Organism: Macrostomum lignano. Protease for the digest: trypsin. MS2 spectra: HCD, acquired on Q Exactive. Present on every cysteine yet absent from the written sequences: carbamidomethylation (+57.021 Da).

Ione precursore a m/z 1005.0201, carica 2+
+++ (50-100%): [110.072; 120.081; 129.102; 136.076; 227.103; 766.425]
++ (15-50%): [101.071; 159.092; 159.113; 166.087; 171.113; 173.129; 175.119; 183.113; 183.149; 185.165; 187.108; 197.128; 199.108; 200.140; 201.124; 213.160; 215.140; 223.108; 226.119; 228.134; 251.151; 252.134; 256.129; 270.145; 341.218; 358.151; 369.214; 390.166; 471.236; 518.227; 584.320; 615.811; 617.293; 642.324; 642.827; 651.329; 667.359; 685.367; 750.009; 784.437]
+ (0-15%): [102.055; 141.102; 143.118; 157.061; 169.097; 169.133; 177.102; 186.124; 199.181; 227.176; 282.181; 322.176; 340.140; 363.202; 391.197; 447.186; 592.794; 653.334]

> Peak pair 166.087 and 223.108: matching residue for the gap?
A difference of 57.021 is observed; it matches glycine (G), residue mass 57.021.

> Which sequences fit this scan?
GYHLLTVPEYGAVLSSVGF (0.99)

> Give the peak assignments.
102.055 imm E; 110.072 imm H; 120.081 imm F; 136.076 imm Y; 143.118 internal-AV-CO; 159.113 internal-SV-CO; 166.087 y1; 169.097 internal-SV-H2O; 169.133 internal-VP-CO; 171.113 internal-AV; 173.129 internal-TV-CO; 183.113 internal-TV-H2O; 185.165 internal-VL-CO; 187.108 internal-SV; 197.128 internal-VP; 199.108 internal-PE-CO; 199.181 internal-LL-CO; 201.124 internal-TV; 213.160 internal-VL; 215.140 internal-LT; 223.108 y2; 227.103 internal-PE; 227.176 internal-LL; 228.134 internal-GAV; 251.151 internal-HL; 322.176 y3; 340.140 b3-H2O; 341.218 internal-GAVL; 358.151 b3; 390.166 internal-PEY; 391.197 y4-H2O; 447.186 internal-PEYG; 471.236 b4; 518.227 internal-PEYGA; 584.320 b5; 615.811 b11^2+; 617.293 internal-PEYGAV; 642.324 b12-H2O^2+; 651.329 b12^2+; 667.359 b6-H2O; 685.367 b6; 766.425 b7-H2O; 784.437 b7